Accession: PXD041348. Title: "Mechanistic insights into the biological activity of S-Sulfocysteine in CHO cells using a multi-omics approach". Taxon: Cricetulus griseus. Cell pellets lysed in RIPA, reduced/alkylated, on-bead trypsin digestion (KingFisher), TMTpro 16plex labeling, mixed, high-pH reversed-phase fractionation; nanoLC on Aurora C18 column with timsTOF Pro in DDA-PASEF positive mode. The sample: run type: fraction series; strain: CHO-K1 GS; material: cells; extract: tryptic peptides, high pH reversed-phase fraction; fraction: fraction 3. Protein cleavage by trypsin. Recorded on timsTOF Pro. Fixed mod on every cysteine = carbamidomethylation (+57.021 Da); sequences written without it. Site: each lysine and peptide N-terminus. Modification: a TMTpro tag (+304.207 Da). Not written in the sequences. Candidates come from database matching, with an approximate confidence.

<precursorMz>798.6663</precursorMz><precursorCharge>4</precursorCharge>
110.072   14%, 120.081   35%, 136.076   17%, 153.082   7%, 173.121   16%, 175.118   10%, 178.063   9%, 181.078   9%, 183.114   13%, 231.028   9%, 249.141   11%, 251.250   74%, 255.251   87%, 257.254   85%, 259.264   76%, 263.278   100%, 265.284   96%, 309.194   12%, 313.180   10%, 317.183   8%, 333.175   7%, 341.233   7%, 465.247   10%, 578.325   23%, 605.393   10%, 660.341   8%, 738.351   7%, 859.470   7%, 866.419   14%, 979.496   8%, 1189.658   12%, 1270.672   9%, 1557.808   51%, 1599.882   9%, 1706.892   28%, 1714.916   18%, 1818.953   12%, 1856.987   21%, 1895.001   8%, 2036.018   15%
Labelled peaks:
- 110.072: imm. H
- 465.247: b1
- 578.325: b2
- 738.351: b3
- 866.419: b4
- 979.496: b5
- 1557.808: y10
- 1714.916: b13-NH3
- 1856.987: y13
Rank 1: CLCQLGAEVTVVPWNHELDSQK
Estimated probability: 90%
Modified residues: only the fixed ones | Molecular formula: C127[13C]14H225N33[15N]4O42S2 | Calculated mass: 3190.6400 Da | Error: -1.2 ppm | Bonds covered: 7 of 21 | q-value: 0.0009 | Neutral mass: 3190.636 Da